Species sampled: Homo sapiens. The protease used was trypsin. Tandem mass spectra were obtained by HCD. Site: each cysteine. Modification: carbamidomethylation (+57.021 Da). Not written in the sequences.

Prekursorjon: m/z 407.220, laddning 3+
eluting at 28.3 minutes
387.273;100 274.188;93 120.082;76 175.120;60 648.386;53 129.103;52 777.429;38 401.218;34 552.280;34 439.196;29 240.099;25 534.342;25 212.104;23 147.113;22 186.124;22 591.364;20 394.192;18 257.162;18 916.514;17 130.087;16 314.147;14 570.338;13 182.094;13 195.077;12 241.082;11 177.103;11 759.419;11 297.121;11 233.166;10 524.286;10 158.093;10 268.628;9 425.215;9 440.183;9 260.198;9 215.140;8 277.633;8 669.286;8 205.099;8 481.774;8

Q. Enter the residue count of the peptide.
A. Peptide length = 11 residues.

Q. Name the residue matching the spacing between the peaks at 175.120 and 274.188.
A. Difference 99.068, in line with valine (V) (residue mass 99.068).

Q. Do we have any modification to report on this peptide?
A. No, none to report.

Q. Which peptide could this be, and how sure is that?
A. QEGKEGGFIVR - 99%

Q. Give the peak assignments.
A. 120.082 imm. F | 158.093 y1-NH3 | 175.120 y1 | 177.103 GF-CO internal | 186.124 GK internal | 205.099 GF internal | 240.099 b2-H2O | 241.082 b2-NH3 | 257.162 y2-NH3 | 274.188 y2 | 277.633 b5-H2O++ | 297.121 b3-H2O | 387.273 y3 | 401.218 precursor-H2O+++ | 425.215 b4-H2O | 481.774 y9++ | 534.342 y4 | 591.364 y5 | 648.386 y6 | 669.286 b7-NH3 | 759.419 y7-H2O | 777.429 y7

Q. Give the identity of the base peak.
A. m/z 387.273 is identified as y3, representing the last 3 residues (IVR), charge 1+.

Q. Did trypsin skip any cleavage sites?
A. Missed cleavage count: 1; located after K4.

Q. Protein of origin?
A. Tyrosine-protein kinase BTK (BTK, Q06187), residues 297 to 307.